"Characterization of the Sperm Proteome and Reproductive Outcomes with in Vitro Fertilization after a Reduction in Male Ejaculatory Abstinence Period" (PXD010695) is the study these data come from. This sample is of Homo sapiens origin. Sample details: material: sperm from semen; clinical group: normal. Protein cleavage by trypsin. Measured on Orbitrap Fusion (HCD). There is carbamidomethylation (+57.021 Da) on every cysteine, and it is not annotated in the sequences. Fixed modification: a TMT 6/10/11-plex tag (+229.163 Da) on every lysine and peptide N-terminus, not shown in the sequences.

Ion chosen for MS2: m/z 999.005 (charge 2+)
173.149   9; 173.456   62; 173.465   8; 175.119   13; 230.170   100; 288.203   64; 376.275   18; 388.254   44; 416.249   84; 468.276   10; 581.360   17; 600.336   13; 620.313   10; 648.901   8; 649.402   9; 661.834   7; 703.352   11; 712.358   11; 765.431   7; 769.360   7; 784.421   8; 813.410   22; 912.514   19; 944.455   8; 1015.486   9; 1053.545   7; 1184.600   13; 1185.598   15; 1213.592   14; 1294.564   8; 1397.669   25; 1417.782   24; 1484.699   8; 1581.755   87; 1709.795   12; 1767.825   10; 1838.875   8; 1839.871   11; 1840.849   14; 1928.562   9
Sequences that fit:
* WPSPSPTAMPSPEDLR, probability 99%
PTMs: only the fixed ones
Molecular formula: C86[13C]4H138N21[15N]O27S
Backbone bonds with an ion: 9 of 15
From protein: Protein MENT (MENT, Q9BUN1)
Protein's organism: Homo sapiens
Measured neutral mass: 1995.995 Da
Stretches of unproven order: P4-S5, P6-T7, P10-D14
Peaks accounted for: 230.170 whole tag | 1581.755 y15 | 416.249 b1 | 288.203 y2 | 388.254 a1 | 1397.669 y13 | 813.410 y7 | 1185.598 b9 isotope | 1213.592 y11 | 175.119 y1 | 1184.600 b9 | 600.336 b3 | 1709.795 b14 | 1015.486 y9 | 784.421 b5 | 1484.699 y14 | 944.455 y8 | 1053.545 b8